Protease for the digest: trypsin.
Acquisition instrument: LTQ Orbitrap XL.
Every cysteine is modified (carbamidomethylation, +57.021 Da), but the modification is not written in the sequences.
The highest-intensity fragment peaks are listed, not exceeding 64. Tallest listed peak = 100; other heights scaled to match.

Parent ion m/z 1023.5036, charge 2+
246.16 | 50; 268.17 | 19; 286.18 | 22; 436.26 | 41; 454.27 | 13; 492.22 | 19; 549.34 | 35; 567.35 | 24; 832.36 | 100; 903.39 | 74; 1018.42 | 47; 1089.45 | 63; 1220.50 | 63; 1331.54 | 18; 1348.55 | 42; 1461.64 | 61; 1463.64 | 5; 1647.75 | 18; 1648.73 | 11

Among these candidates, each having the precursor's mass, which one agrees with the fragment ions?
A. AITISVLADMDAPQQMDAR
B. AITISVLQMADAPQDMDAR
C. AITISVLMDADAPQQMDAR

Answer B: AITISVLQMADAPQDMDAR.

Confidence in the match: firm
Fragment matches:
- 246.16: y2+ +AR
- 492.22: y4+ +MD
- 832.36: y7+ +PQD
- 903.39: y8+ +A
- 1018.42: y9+ +D
- 1089.45: y10+ +A
- 1220.50: y11+ +M
- 1348.55: y12+ +Q
- 1461.64: y13+ +L
- 1647.75: y15+ +SV
- 286.18: b3+ +AIT
- 1331.54: y12-NH3+
- 268.17: b3-H2O+
- 567.35: b6-H2O+